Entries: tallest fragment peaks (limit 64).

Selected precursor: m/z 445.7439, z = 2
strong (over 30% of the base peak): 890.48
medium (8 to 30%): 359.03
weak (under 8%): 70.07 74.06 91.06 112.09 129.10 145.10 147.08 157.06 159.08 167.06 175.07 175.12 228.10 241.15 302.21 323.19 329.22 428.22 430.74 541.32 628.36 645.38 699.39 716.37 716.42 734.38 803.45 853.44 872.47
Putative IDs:
- SSASGGIRR (confidence 0.99)
Molecular formula: C34H63N15O13
Monoisotopic mass: 889.4730 Da
Intensity explained: 74%
Backbone bonds with an ion: 4 of 8
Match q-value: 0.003
Source protein: Calmodulin-regulated spectrin-associated protein 2 (CAMSAP2, Q08AD1)
Residues: 405-413
Organism: Homo sapiens
Neutral mass: 889.473 Da
Order taken from the database: S4-R8
Interpreted peaks: 112.09 -> immonium R-NH3, 147.08 -> a2, 157.06 -> b2-H2O, 175.07 -> b2, 175.12 -> y1, 228.10 -> b3-H2O, 323.19 -> y6^2, 541.32 -> y5-NH3, 628.36 -> y6-NH3, 645.38 -> y6, 699.39 -> y7-NH3, 716.37 -> b8, 716.42 -> y7, 803.45 -> y8, 890.48 -> parent

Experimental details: The sample derives from Homo sapiens. The sample: extract: MHC class I immunoprecipitated peptides. No enzymatic digestion preceded the measurement of these peptides. Data were collected on orbitrap.